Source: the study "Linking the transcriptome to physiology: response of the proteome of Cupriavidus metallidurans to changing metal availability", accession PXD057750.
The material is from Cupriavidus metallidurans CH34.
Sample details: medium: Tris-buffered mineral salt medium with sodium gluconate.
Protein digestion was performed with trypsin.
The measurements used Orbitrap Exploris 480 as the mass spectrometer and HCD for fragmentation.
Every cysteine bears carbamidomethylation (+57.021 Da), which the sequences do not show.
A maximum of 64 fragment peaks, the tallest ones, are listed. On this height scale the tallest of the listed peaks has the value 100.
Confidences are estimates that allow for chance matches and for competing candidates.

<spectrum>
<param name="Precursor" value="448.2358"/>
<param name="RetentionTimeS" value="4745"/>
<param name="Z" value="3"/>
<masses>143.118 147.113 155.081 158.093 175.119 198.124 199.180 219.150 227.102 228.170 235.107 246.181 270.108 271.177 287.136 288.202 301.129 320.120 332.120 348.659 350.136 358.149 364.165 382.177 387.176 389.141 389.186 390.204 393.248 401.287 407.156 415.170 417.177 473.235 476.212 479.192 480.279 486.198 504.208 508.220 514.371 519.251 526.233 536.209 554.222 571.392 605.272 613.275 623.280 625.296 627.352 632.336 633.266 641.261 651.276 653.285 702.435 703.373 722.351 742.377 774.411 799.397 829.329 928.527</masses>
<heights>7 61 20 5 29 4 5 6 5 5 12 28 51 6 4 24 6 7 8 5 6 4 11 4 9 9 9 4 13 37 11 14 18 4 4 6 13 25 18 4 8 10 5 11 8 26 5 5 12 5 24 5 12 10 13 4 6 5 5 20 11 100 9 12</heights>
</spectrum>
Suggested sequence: GGYHPEMGLLLR - 99%
Modified residues: none
Molecular formula: C60H95N17O16S
Theoretical neutral mass: 1341.6863 Da
Mass error: -0.6 ppm
Matched intensity: 25%
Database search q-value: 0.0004
From protein: Leucine/isoleucine/valine transporter subunit, periplasmic-binding component of ABC superfamily (livK1, Q1LKG9)
Taxon: Cupriavidus metallidurans
Precursor neutral mass: 1341.686 Da
Residues the ladder does not order: G1-H4, P5-E6
Matched peaks:
158.093 → y1-NH3
175.119 → y1
271.177 → y2-NH3
288.202 → y2
358.149 → int GYH
387.176 → a4
401.287 → y3
415.170 → b4
514.371 → y4
519.251 → b10-H2O 2+
571.392 → y5
613.275 → a6
641.261 → b6
702.435 → y6
829.329 → b8
928.527 → y8